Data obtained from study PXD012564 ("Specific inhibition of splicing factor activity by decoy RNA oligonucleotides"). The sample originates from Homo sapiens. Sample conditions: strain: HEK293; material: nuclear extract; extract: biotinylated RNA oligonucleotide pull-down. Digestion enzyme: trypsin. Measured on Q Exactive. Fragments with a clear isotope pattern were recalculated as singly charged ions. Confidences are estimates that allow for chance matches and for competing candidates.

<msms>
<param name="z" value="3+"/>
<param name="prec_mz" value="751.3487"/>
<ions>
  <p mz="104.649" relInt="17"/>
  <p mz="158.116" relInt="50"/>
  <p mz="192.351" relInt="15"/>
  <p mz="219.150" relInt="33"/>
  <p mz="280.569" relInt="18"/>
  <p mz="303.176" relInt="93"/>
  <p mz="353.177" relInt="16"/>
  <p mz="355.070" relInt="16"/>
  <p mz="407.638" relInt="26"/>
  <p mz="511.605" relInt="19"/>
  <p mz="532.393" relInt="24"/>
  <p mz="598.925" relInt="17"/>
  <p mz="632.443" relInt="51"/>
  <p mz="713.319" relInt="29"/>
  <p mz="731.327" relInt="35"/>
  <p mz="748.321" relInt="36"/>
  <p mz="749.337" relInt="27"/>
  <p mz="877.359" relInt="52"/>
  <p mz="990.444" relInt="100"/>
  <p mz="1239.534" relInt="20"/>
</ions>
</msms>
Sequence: QQIESYPTDSILEDQSDQR
Match confidence: 90%
Alternatives: none close
Modifications: none
Monoisotopic mass: 2251.0240 Da
Bonds covered: 5 of 18
Protein match: SWI/SNF-related matrix-associated actin-dependent regulator of chromatin subfamily B member 1 (SMARCB1, Q12824)
Position in protein: 243-261
Protein's organism: Homo sapiens
Precursor neutral mass: 2251.024 Da
Assigned peaks: 303.176 y2; 353.177 b3-NH3; 731.327 b6-H2O; 748.321 y6; 749.337 b6; 877.359 y7; 990.444 y8